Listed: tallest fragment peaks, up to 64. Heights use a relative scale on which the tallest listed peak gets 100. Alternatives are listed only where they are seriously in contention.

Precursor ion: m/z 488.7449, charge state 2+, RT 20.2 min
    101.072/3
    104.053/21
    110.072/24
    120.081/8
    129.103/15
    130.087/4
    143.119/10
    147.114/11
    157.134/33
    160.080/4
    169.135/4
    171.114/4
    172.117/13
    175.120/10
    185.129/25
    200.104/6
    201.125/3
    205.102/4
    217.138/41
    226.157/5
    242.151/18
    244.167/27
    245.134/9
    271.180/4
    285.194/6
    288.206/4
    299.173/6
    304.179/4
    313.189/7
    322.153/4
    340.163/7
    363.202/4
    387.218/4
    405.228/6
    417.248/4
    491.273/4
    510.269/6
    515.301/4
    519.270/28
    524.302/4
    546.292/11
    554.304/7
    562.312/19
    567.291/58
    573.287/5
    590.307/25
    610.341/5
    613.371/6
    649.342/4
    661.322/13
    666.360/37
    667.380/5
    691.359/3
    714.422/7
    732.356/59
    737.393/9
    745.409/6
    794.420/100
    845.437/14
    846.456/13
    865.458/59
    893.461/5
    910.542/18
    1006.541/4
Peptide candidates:
- MLADEELR (very high, 99%)
Molecular formula: C40H69N11O15S | Error: +5.8 ppm | Cleavages seen: 7 of 7 | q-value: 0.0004 | Protein: histidine kinase (C3Y92_09790, A0A4P6I157) | Residues: 472-479 | Observed mass: 975.475 Da | Residues whose order the peaks leave open: none
What each peak is:
732.356  y6
217.138  a2
104.053  immonium M
845.437  y7
661.322  y5
546.292  y4
175.120  y1
245.134  b2
322.153  y5-H2O++
288.206  y2
271.180  y2-NH3
417.248  y3
Probable second peptide in the scan: RFTNALTTHPVTGQALPK, charge 4, m/z 488.78; its peaks: y1 147.114, y2 244.167, b2 304.179, b3 405.228, b4 519.270, b5 590.307, y6 613.371, y7 714.422, y9 910.542

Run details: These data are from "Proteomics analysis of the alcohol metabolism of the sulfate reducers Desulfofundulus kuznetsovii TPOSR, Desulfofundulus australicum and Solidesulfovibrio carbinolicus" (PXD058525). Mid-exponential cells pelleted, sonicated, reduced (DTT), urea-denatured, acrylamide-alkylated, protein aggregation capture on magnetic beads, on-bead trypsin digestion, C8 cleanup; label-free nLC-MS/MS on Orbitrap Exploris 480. Sample details: material: cells; genotype: wild type; treatment: electron donor: methanol; dose: 20 mM; medium: sulfate basal medium with cobalt and vitamin B12; time: mid-exponential phase. The enzyme used for digestion was trypsin. MS2 spectra: HCD, acquired on Orbitrap Exploris 480.